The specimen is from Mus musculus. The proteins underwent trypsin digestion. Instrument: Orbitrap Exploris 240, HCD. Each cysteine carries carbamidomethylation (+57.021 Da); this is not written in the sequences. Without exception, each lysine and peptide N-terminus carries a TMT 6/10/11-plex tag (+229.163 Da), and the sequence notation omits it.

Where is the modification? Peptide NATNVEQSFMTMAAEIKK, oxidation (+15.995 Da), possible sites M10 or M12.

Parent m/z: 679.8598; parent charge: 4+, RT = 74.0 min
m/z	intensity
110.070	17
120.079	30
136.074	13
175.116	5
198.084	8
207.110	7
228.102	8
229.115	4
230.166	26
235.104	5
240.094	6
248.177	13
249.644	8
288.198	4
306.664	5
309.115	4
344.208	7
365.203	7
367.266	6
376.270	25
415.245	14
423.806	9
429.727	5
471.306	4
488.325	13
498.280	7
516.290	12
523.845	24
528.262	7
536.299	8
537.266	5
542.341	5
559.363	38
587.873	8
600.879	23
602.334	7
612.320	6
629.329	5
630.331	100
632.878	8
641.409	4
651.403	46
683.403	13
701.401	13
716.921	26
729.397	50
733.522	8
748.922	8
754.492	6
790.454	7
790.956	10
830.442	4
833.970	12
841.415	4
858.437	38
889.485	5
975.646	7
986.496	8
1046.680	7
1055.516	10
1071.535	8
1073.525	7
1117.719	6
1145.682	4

NATNVEQSFMTM(ox)AAEIKK, with M12 as the site. Take y7 2+ at 632.878 and y8 2+ at 683.403: this evidence fits M12 and not M10.

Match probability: 98%
Peak annotations: 630.331 = b4, 729.397 = b5, 651.403 = y8-CH4SO 2+, 858.437 = b6, 559.363 = y6 2+, 120.079 = imm(F), 230.166 = cleaved tag, 716.921 = y9-CH4SO 2+, 376.270 = y1, 523.845 = y5 2+, 600.879 = y7-CH4SO 2+, 415.245 = b2, 683.403 = y8 2+, 701.401 = a5, 488.325 = y4 2+, 516.290 = b3, 1055.516 = b8-H2O, 423.806 = y3 2+, 733.522 = y2, 632.878 = y7 2+, 748.922 = y9 2+, 986.496 = b7, 1073.525 = b8, 344.208 = b1, 498.280 = b3-H2O, 602.334 = a4, 207.110 = int SF-CO, 975.646 = y4, 1046.680 = y5, 367.266 = y2 2+, 1117.719 = y6, 612.320 = b4-H2O, 235.104 = int SF, 229.115 = int VE, 830.442 = a6, 841.415 = b6-NH3